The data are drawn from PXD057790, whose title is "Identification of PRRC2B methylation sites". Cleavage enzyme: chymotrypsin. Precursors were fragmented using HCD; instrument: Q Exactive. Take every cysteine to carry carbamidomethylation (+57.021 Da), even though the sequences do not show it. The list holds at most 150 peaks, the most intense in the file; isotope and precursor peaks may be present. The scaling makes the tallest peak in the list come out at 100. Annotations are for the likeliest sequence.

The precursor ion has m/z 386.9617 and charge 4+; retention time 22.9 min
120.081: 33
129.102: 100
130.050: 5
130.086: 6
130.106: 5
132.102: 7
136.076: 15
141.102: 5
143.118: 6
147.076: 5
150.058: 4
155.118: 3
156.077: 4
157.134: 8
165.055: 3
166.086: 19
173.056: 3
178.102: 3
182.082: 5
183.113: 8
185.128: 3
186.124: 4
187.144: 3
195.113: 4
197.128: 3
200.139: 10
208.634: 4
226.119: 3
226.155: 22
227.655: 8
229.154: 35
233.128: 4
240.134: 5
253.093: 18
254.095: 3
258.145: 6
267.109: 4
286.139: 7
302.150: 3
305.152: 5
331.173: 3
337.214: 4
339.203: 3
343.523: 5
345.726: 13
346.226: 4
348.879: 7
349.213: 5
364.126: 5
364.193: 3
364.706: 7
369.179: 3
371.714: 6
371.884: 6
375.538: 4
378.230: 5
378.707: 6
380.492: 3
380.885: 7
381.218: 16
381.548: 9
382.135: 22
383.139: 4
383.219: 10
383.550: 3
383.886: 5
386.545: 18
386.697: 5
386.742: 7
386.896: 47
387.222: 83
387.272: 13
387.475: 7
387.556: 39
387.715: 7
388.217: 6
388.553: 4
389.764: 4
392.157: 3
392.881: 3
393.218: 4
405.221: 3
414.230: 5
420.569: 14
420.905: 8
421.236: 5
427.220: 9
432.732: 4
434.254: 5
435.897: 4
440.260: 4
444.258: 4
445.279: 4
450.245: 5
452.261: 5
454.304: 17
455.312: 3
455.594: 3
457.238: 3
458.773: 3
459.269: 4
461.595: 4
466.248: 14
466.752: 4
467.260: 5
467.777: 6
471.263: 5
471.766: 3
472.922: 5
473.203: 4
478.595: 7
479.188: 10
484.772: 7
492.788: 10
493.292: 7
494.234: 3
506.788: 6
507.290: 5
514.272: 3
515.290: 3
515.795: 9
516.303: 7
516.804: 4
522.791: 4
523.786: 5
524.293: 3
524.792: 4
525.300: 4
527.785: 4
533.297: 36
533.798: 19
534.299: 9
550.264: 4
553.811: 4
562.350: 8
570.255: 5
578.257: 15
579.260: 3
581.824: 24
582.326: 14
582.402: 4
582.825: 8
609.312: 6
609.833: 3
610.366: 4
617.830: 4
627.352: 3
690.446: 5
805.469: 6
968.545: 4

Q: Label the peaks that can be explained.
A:
136.08	imm(Y)
150.06	y1
173.06	b2
258.15	a3
286.14	b3
337.21	y5-NH3++
345.73	y5++
346.23	y5++ isotope
420.57	y10+++
420.91	y10+++ isotope
421.24	y10+++ 2nd isotope
434.25	y3
484.77	y7++
533.30	y8++
533.80	y8++ isotope
534.30	y8++ 2nd isotope
562.35	y4
581.82	y9++
582.33	y9++ isotope
582.83	y9++ 2nd isotope
690.45	y5
805.47	y6

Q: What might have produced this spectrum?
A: DGIPPPYDKKKRM (confidence 0.99)

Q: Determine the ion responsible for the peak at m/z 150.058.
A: The ion at m/z 150.058 is y1, corresponding to the last residue (M), charge 1+.

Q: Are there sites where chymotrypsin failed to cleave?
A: 1 altogether: after Y7.

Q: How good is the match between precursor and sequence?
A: By calculation the m/z is 386.9618, which means an error of -0.3 ppm.